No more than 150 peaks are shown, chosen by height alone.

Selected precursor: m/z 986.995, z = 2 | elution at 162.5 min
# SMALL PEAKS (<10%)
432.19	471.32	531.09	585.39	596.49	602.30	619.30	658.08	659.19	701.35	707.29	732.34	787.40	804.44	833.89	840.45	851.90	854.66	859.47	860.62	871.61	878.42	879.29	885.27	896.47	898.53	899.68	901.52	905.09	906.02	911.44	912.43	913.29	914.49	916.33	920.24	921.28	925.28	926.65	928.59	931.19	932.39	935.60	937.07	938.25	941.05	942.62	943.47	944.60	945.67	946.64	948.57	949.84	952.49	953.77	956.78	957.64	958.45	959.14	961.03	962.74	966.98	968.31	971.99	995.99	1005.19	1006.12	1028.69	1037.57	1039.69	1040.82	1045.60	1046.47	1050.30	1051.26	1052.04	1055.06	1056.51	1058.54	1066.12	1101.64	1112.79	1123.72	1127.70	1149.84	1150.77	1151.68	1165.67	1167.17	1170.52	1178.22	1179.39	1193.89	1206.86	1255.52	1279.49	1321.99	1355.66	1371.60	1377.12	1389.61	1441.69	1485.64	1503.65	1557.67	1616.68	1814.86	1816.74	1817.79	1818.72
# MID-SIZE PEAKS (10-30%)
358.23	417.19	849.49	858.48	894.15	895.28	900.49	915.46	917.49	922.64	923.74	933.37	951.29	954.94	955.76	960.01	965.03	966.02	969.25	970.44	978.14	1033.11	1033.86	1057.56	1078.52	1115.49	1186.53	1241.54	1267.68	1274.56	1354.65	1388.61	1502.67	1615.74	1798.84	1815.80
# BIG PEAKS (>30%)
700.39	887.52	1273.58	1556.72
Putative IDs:
* (tmt)-QLNDSAGYYLSDLER 0.99
Modifications: a TMT 6/10/11-plex tag on the N-terminus
Theoretical neutral mass: 1971.9741 Da
Share of listed intensity explained: 38%
Bonds covered: 13 of 14
Source protein: Guanine nucleotide-binding protein G(t) subunit alpha-1 (Gnat1, P20612)
Measured neutral mass: 1971.975 Da
Order not fixed by the main ion series: L13-E14
Peak labels:
- y3, 417.19
- y5, 619.30
- y6, 732.34
- y9, 1115.49
- y10, 1186.53
- y11, 1273.58
- y12, 1388.61
- y13, 1502.67
- y14, 1615.74
- b1, 358.23
- b2, 471.32
- b3, 585.39
- b4, 700.39
- b5, 787.40
- b6, 858.48
- b7, 915.46
- b8, 1078.52
- b9, 1241.54
- b10, 1354.65
- b11, 1441.69
- b12, 1556.72
- b14, 1798.84
- y5-NH3, 602.30
- y7-NH3, 878.42
- y11-H2O, 1255.52
- y12-NH3, 1371.60
- y13-NH3, 1485.64
- b6-H2O, 840.45
- b7-NH3, 898.53
- precursor-H2O(2+), 978.14
- b4+i, 701.35
- b6+i, 859.47
- b7+i, 916.33
- y11+i, 1274.56
- b10+i, 1355.66
- y12+i, 1389.61
- y13+i, 1503.65
- b12+i, 1557.67
- y14+i, 1616.68

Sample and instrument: Species sampled: Mus musculus. The protease here was trypsin. Instrument = Orbitrap Fusion Lumos; fragmentation = CID. Expect fragment mass errors of up to 0.5 m/z.